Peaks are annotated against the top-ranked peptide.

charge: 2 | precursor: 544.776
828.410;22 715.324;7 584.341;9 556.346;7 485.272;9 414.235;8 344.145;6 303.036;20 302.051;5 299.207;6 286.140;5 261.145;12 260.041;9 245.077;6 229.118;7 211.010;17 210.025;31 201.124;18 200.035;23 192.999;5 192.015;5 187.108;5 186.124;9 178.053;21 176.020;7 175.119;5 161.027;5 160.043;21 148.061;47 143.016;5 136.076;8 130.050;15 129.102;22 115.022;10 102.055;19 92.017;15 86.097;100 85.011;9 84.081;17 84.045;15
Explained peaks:
m/z 148.061: y1
m/z 261.145: y2
m/z 299.207: b3
m/z 414.235: b4
m/z 485.272: b5
m/z 584.341: b6
m/z 828.410: b8
m/z 130.050: y1-18
m/z 556.346: a6
m/z 286.140: int(DAV)
m/z 344.145: int(VED)
m/z 84.045: immonium E-18
m/z 84.081: immonium K-17
m/z 86.097: immonium L/I
m/z 102.055: immonium E
Rank 1: LGKDAVEDLE, probability 99%
Modified residues: none; Calculated mass: 1087.5397 Da; Cleavages seen: 6 of 9; Taxon: Homo sapiens; Measured neutral mass: 1087.537 Da

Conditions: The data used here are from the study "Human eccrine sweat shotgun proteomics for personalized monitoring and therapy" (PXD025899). Material from Homo sapiens was analysed. Sample details: material: eccrine sweat; clinical group: healthy. The protease used was trypsin. Acquired on Q Exactive Plus. Where isotope peaks gave a fragment's charge, it was converted to its singly charged m/z.